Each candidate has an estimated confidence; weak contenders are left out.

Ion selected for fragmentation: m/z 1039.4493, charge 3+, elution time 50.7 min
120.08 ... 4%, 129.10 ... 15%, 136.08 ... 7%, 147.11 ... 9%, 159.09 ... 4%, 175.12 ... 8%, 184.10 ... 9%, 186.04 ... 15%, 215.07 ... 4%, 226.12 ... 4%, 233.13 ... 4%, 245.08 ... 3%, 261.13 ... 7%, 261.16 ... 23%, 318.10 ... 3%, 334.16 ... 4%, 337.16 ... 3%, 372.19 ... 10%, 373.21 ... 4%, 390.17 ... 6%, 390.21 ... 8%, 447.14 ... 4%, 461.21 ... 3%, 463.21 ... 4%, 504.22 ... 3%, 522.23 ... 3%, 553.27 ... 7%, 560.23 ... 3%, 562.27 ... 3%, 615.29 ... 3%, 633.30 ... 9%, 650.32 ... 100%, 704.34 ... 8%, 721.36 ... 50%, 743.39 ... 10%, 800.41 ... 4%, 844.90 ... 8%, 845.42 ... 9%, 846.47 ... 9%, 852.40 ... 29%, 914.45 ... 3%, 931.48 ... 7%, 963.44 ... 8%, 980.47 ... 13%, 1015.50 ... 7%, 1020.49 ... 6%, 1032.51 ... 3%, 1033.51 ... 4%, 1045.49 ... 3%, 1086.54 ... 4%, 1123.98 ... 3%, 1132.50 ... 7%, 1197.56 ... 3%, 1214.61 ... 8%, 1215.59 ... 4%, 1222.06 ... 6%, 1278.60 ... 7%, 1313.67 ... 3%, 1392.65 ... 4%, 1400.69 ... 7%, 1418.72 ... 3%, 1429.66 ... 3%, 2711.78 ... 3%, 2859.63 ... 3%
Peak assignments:
y1 147.11
y2 261.16
y3 390.21
y4 553.27
y5 650.32
y6 721.36
y7 852.40
y8 980.47
y24²⁺ 1429.66
b6 704.34
b8 931.48
b19²⁺ 1132.50
y1-H2O 129.10
y3-H2O 372.19
y5-NH3 633.30
y8-NH3 963.44
b8-NH3 914.45
int PY-CO 233.13
int DE 245.08
int PY 261.13
int SDD 318.10
int PYE 390.17
int SDDE 447.14
int APYE 461.21
int MAPY 463.21
int PYEN 504.22
imm. F 120.08
imm. Y 136.08
imm. W 159.09
Likeliest peptide: KEQFGNQVC(cam)GLSDDEIEWQMAPYENK via the M+1 peak (confidence 85%); else something else (confidence 15%)
PTMs: carbamidomethylation on C9 | Matched intensity: 66% | Backbone bonds with an ion: 11 of 25 | Order not shown by the fragments: K1-E2, Q3-N6, Q7-V8, C9-W18

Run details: Species sampled: Homo sapiens. Protease used: trypsin. Method used for fragmentation: HCD.